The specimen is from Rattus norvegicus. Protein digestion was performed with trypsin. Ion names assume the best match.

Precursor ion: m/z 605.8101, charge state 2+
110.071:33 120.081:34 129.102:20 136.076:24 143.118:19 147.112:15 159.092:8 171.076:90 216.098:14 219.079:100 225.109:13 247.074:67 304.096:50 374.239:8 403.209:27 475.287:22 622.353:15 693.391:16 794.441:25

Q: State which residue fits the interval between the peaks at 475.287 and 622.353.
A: A difference of 147.066 is observed; it matches phenylalanine (F), residue mass 147.068.

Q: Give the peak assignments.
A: 147.112 [y1], 374.239 [y3], 475.287 [y4], 622.353 [y5], 693.391 [y6], 794.441 [y7], 247.074 [b2], 304.096 [b3], 129.102 [y1-H2O], 219.079 [a2], 216.098 [internal TN], 120.081 [imm(F)]

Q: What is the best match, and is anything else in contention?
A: DMGLTAFTNLK
Confidence: 99%
Not ruled out: n/a

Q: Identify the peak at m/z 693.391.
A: The peak at m/z 693.391 is assigned to y6, which represents the last 6 residues (AFTNLK), charge 1+.

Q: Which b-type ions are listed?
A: b2 and b3.

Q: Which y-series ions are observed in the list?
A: y1, y3, y4, y5, y6 and y7.

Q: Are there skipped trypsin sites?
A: No.